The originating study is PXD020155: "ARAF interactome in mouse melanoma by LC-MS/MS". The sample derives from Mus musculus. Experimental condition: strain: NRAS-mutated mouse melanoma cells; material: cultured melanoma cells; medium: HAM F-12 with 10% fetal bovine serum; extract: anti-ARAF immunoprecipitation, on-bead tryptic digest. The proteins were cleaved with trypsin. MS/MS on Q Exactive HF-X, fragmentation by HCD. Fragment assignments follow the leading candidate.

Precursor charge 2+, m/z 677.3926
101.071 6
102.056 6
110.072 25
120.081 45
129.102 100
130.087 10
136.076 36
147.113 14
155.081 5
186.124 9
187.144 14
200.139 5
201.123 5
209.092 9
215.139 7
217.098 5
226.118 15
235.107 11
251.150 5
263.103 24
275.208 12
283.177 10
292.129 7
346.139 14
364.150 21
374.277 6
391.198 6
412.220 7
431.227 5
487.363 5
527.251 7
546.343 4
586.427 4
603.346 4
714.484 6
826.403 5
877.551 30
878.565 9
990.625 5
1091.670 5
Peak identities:
mz,ion
147.113,y1+
275.208,y2+
374.277,y3+
487.363,y4+
586.427,y5+
714.484,y6+
877.551,y7+
990.625,y8+
1091.670,y9+
546.343,y9++
263.103,b2+
364.150,b3+
129.102,y1-H2O+
130.087,y1-NH3+
346.139,b3-H2O+
235.107,a2+
187.144,internal TI-CO
215.139,internal TI
292.129,internal YQ
391.198,internal YQV
101.071,imm. Q
120.081,imm. F
136.076,imm. Y
Possible sequences:
1. FDTIYQVLVKK (confidence 99%)
Modified residues: none
Theoretical neutral mass: 1352.7704 Da
Cleavages seen: 9 of 10
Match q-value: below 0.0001
Protein: E3 ubiquitin/ISG15 ligase TRIM25 (Trim25, Q61510)
Residues: 273-283
Order not fixed by the main ion series: F1-D2